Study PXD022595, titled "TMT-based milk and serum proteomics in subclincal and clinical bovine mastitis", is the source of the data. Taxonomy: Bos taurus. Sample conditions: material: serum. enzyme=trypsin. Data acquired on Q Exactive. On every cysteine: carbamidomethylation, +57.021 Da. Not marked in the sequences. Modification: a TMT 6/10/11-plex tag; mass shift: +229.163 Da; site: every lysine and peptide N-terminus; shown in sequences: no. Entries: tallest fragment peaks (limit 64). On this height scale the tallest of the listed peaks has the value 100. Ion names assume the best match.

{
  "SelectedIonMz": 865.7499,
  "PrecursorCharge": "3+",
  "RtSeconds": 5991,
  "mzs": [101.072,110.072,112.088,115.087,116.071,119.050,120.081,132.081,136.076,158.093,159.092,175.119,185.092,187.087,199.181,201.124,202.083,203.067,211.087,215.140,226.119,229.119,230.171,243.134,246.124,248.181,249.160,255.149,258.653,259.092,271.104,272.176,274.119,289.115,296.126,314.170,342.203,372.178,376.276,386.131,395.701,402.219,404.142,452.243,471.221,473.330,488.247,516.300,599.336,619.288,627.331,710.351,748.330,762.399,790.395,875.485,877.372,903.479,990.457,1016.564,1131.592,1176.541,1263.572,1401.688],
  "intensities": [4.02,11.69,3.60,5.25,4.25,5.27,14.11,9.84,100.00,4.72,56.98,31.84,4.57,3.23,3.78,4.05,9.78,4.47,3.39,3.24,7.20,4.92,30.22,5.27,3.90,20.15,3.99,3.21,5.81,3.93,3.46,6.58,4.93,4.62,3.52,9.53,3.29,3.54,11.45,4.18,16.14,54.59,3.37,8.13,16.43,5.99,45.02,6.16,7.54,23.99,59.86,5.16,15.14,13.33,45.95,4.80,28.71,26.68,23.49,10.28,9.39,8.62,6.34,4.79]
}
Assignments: y1 (175.119); y4 (488.247); y5 (619.288); y6 (748.330); y7 (877.372); y8 (990.457); y9 (1176.541); y10 (1263.572); b2 (402.219); b4 (627.331); b5 (790.395); b6 (903.479); b7 (1016.564); b8 (1131.592); y1-NH3 (158.093); y4-NH3 (471.221); b11-H2O (1401.688); a4 (599.336); a5 (762.399); a6 (875.485); internal PS (185.092); internal LD-CO (201.124); internal SN (202.083); internal DS (203.067); internal IE-CO (215.140); internal PQ (226.119); internal LD (229.119); internal IE (243.134); internal SW-CO (246.124); internal EE (259.092); internal SNS-H2O (271.104); internal SW (274.119); internal SNS (289.115); internal LLD (342.203); internal IEE (372.178); internal DSNS (404.142); immonium Q (101.072); immonium R-NH3 (112.088); immonium Y (136.076); immonium W (159.092); whole tag (230.171)
Top candidate: GDPQYLLDSNSWIEEMPSER, 99%
Precursor mass error: +4.5 ppm | Residues the ladder does not order: G1-D2, P3-Q4, S9-N10, P17-E19